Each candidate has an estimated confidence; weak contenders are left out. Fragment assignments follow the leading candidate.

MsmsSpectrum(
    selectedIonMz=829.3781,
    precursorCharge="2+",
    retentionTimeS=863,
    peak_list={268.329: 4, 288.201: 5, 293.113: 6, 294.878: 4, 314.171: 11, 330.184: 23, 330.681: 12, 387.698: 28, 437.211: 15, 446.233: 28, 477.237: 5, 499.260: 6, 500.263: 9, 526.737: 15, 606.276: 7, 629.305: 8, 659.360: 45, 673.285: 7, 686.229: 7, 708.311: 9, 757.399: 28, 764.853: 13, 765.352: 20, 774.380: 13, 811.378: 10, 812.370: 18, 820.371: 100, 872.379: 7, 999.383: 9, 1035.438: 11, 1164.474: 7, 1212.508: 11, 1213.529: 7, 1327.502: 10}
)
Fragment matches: 820.37 = p-H2O^2 | 659.36 = y6 | 387.70 = y7^2 | 446.23 = y4 | 765.35 = y13^2 M+1 | 526.74 = y9^2 | 774.38 = y7 | 764.85 = y13^2 | 314.17 = b3 | 1035.44 = y9-NH3 | 1212.51 = b10 | 999.38 = b8 | 708.31 = y12^2 | 1164.47 = y10-NH3 | 606.28 = b5 | 872.38 = y8-NH3 | 293.11 = internal YE | 477.24 = b4
Best hit: ELAYEYDDGRPSSR 99%
Chemical formula: C70H104N20O27 | Calculated mass: 1656.7380 Da | Matched intensity: 67% | Organism: Myxococcus xanthus | Measured neutral mass: 1656.742 Da | Residues the ladder does not order: Y6-D7, G9-R10, P11-R14

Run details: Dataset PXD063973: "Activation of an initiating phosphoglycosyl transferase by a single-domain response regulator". In terms of species, the sample is from Myxococcus xanthus DK 1622. Sample conditions: strain: DK1622 background; material: cells. Cleaved with trypsin. These are HCD spectra acquired on Orbitrap Exploris 480.